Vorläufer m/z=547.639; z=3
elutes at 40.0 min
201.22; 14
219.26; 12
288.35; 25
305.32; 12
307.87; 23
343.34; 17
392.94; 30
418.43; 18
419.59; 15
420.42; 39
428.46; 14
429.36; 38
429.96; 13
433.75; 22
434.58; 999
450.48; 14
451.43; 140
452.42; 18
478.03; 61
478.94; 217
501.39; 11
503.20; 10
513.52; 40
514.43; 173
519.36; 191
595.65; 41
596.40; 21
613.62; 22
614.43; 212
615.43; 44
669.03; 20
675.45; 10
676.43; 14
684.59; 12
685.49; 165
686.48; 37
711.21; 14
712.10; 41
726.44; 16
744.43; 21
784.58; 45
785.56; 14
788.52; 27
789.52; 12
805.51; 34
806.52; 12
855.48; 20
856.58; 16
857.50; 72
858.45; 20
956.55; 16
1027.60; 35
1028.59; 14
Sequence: [iTRAQ8plex]-APAAQPWAQGALR
Chance of being right: 40%
Assignments: 288.35 -> y2, 613.62 -> b9++

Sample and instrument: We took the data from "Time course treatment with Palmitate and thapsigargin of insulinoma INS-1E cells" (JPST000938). The biological source of the sample is Rattus rattus. Sample conditions: material: INS-1E insulinoma cells; strain: INS-1E. The peptides come from proteins digested with trypsin. Fragment spectra were generated by CID and measured on LTQ Orbitrap Velos. Low-resolution MS/MS; allow 0.5 m/z on fragment masses.